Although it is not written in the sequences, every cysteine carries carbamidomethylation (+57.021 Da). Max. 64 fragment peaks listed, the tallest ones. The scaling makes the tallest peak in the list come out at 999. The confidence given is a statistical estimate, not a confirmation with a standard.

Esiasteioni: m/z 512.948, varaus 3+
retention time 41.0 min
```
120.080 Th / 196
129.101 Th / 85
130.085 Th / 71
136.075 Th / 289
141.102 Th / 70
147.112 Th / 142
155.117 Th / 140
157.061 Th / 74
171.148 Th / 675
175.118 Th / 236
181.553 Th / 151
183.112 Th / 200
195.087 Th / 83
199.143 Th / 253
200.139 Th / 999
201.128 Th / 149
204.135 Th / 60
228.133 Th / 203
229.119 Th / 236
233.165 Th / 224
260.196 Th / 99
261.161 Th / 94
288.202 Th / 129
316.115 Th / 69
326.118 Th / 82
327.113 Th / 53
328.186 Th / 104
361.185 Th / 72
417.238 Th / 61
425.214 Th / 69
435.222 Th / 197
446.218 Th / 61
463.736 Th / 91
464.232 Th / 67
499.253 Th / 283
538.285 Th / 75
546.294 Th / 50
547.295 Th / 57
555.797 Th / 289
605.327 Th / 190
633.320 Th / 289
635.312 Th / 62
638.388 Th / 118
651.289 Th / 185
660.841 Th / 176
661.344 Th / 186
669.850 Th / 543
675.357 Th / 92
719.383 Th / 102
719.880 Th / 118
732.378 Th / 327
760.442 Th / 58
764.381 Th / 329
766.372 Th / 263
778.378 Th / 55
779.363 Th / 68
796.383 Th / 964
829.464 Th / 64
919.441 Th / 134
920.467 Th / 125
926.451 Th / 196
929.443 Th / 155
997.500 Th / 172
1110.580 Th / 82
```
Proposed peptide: VVEVLAGHGHLYSR
Estimated probability: 99%
Runners-up: none found
PTMs: none
Calculated monoisotopic mass: 1535.8209 Da
Matched intensity: 40%
Protein: Fatty acid synthase (FASN, P49327)
Position in protein: 1242-1255
Taxon: Homo sapiens
Residues the ladder does not order: H10-L11, Y12-S13
What each peak is: 136.075 (imm(Y)); 171.148 (a2); 175.118 (y1); 199.143 (b2); 328.186 (b3); 425.214 (y3); 435.222 (y7^2); 463.736 (y8^2); 499.253 (y9^2); 555.797 (y10^2); 605.327 (y11^2); 660.841 (y12-H2O^2); 661.344 (y12-NH3^2); 669.850 (y12^2); 675.357 (y5); 719.383 (y13^2); 719.880 (y13^2 iso1); 732.378 (y6); 926.451 (y8); 997.500 (y9); 1110.580 (y10)

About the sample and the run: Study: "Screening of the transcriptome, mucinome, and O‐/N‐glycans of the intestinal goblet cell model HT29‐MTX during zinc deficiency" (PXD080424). Source organism: Homo sapiens. The proteins were cleaved with trypsin. Instrument: Orbitrap Eclipse; fragmentation: HCD.